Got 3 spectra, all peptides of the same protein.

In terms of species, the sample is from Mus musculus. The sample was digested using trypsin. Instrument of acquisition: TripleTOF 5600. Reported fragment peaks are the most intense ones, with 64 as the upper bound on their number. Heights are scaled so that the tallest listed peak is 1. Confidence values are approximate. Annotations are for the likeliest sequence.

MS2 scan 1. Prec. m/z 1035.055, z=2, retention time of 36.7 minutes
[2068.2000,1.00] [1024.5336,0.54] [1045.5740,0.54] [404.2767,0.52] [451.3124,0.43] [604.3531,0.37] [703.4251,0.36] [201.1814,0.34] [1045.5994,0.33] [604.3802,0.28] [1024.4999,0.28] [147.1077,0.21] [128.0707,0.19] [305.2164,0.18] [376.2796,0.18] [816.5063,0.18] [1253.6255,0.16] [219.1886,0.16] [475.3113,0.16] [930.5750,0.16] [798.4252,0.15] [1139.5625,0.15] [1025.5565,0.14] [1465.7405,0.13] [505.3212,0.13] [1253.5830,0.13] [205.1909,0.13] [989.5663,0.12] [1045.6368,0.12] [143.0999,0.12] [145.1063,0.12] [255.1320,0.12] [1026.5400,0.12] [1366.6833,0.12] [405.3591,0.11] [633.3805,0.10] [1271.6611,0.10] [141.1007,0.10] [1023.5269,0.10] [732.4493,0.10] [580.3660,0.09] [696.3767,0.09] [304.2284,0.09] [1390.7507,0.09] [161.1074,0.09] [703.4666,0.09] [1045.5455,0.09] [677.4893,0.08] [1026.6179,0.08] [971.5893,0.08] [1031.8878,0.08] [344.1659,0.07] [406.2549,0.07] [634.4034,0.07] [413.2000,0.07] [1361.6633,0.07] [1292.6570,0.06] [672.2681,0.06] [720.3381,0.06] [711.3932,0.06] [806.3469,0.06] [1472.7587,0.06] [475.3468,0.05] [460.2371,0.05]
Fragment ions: {"451.3124": "y1 +K(+304.21)", "580.3660": "y2 +E", "711.3932": "y3 +M", "798.4252": "y4 +S", "1024.5336": "y6 +PE", "1139.5625": "y7 +D", "1253.5830": "y8 +N", "1366.6833": "y9 +L", "1465.7405": "y10 +V", "404.2767": "b1 +(+304.21)-V", "475.3113": "b2 +A", "604.3531": "b3 +E", "703.4251": "b4 +V", "816.5063": "b5 +L", "1045.5740": "b7 +ND", "1271.6611": "b9 +PE", "376.2796": "a1", "1026.5400": "precursor-NH3²⁺"}
Sequences that fit: {"(+304.21)-VAEVLNDPESMEK(+304.21)": "very high"}

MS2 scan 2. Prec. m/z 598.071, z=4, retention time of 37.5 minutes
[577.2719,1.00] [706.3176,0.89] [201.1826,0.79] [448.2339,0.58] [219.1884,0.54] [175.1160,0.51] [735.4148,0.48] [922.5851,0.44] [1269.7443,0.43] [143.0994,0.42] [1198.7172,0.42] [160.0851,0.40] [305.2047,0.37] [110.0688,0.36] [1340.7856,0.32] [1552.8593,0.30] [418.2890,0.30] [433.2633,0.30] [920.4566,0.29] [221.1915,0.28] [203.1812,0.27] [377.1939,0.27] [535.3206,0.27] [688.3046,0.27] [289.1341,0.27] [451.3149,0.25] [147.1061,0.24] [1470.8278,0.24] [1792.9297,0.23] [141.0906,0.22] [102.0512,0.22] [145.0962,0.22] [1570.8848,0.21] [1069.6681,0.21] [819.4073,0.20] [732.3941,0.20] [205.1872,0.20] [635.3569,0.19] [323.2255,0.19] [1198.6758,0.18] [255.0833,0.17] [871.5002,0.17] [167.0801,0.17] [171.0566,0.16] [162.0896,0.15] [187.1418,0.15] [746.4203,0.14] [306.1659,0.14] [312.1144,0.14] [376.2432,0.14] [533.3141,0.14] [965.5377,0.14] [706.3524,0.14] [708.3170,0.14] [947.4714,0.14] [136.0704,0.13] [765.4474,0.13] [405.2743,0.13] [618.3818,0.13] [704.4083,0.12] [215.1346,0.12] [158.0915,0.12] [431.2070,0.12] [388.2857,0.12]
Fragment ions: {"175.1160": "y1 +R", "377.1939": "y3 +AM", "448.2339": "y4 +A", "577.2719": "y5 +E", "706.3176": "y6 +E", "819.4073": "y7 +L", "920.4566": "y8 +T", "433.2633": "b1 +(+304.21)-Q", "922.5851": "b3 +GK(+304.21)", "1069.6681": "b4 +F", "1198.7172": "b5 +E", "1269.7443": "b6 +A", "1340.7856": "b7 +A", "735.4148": "b8²⁺ +E", "1570.8848": "b9 +T", "158.0915": "y1-NH3", "289.1341": "y2-NH3", "431.2070": "y4-NH3", "688.3046": "y6-H2O", "1552.8593": "b9-H2O", "405.2743": "a1"}
Sequences that fit: {"(+304.21)-QGK(+304.21)FEAAETLEEAAMR": "very high"}

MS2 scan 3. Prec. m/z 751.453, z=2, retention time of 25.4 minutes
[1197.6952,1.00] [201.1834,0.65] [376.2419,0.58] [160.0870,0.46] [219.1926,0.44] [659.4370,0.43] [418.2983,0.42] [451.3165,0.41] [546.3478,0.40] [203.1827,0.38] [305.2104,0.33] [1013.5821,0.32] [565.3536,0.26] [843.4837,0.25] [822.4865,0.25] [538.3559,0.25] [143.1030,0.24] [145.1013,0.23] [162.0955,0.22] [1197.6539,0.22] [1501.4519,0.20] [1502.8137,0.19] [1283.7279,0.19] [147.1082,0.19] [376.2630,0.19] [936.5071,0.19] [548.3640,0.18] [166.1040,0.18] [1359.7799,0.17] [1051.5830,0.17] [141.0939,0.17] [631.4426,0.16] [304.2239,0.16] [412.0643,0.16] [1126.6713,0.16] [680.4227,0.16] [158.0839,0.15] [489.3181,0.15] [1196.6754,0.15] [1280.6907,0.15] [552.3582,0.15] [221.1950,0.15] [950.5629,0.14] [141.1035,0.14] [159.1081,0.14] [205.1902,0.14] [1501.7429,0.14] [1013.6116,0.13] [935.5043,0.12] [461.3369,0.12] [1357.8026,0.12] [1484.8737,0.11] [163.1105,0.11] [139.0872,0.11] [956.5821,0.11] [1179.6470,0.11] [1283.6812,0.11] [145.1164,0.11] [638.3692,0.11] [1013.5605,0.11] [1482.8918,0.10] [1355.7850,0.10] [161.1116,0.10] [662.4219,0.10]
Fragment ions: {"451.3165": "y1 +K(+304.21)", "552.3582": "y2 +T", "680.4227": "y3 +Q", "843.4837": "y4 +Y", "956.5821": "y5 +I", "1013.5821": "y6 +G", "1126.6713": "y7 +L", "546.3478": "b3 +(+304.21)-ALG", "659.4370": "b4 +I", "822.4865": "b5 +Y", "950.5629": "b6 +Q", "662.4219": "y3-H2O", "461.3369": "a2", "631.4426": "a4", "305.2104": "whole tag"}
Sequences that fit: {"(+304.21)-ALGIYQTK(+304.21)": "very high"}

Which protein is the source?
Kinesin light chain 1 (Klc1, O88447).

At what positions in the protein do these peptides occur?
ALGIYQTK (363-370), QGKFEAAETLEEAAMR (476-491), VAEVLNDPESMEK (505-517).

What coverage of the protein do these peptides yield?
7% of the sequence (37 out of 541 residues).